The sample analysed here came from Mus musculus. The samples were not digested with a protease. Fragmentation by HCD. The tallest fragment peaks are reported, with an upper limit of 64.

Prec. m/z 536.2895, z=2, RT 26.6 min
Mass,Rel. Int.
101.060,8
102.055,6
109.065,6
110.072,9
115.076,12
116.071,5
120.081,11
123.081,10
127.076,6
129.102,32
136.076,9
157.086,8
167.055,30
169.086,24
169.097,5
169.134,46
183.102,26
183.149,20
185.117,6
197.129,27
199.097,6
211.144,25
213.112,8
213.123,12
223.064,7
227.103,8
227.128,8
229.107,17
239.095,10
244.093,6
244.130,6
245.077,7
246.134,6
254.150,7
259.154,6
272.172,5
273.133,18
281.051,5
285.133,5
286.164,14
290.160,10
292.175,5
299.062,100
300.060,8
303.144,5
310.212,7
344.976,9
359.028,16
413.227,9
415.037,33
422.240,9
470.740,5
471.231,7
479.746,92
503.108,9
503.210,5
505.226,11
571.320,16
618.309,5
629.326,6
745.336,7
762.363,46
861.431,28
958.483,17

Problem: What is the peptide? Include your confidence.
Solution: IPVGSLKNED (near certain, 99%)

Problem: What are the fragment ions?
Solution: immonium E (102.055), a2 (183.149), b2 (211.144), int. VGS (244.130), y2-H2O (245.077), int. PVG (254.150), b3 (310.212), y9-H2O 2+ (470.740), y9-NH3 2+ (471.231), y9 2+ (479.746), y4 (505.226), y5 (618.309), y7-NH3 (745.336), y7 (762.363), y8 (861.431), y9 (958.483)

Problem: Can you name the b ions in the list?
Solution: b2 and b3.

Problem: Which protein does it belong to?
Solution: Secretogranin-2 (Scg2, Q03517), residues 569 to 578.

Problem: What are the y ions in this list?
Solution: y4, y5, y7, y8 and y9.